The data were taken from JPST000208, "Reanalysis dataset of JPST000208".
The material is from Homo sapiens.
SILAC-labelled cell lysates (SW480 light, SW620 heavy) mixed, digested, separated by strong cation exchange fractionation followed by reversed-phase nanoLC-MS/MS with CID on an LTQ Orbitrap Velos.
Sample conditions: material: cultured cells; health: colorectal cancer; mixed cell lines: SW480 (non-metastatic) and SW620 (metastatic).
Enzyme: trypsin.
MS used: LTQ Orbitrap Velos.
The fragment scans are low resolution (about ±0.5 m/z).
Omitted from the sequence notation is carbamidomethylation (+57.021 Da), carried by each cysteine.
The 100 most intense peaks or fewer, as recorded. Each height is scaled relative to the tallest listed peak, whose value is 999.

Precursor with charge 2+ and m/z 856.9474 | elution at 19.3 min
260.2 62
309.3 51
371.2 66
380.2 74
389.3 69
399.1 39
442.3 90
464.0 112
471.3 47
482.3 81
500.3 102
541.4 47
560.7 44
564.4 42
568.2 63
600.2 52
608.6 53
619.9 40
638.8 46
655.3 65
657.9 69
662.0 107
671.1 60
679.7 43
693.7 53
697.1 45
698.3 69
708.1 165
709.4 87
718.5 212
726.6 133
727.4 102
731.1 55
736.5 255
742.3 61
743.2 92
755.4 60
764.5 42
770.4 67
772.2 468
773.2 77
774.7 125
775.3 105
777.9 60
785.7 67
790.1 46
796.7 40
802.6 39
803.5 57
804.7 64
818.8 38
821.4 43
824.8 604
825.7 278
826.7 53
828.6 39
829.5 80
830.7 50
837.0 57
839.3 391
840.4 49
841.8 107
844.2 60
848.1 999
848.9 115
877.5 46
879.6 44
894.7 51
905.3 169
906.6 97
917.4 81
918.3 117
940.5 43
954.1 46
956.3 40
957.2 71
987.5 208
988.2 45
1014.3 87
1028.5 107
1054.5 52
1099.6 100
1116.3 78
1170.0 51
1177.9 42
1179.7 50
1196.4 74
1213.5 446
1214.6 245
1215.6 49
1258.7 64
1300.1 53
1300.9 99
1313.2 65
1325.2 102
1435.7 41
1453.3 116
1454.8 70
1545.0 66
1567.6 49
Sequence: LGAGGGSPEKSPSAQELK [99%]
PTMs: none
Elemental formula: C72H121N21O27
Precursor error: +3.6 ppm
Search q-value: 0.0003
Protein: E3 ubiquitin-protein ligase CHIP (STUB1, Q9UNE7)
Protein positions: 13-30
Taxon: Homo sapiens
Neutral mass: 1711.880 Da
Stretches of unproven order: L1-A3, G4-S7, P8-E9, K10-S11, P12-E16, L17-K18
Marked peaks: 260.2 (y_2+), 772.2 (y_7+), 987.5 (y_9+), 1213.5 (y_11+), 736.5 (y_15++), 371.2 (y_3-H2O+), 482.3 (b_7-H2O+), 1435.7 (b_16-H2O+), 698.3 (a_9+), 500.3 (b_7+ or y_4-NH3+), 708.1 (b_9-H2O+ or y_14++), 848.1 (prec-H2O++), 773.2 (y_7+ iso1), 1214.6 (y_11+ iso1)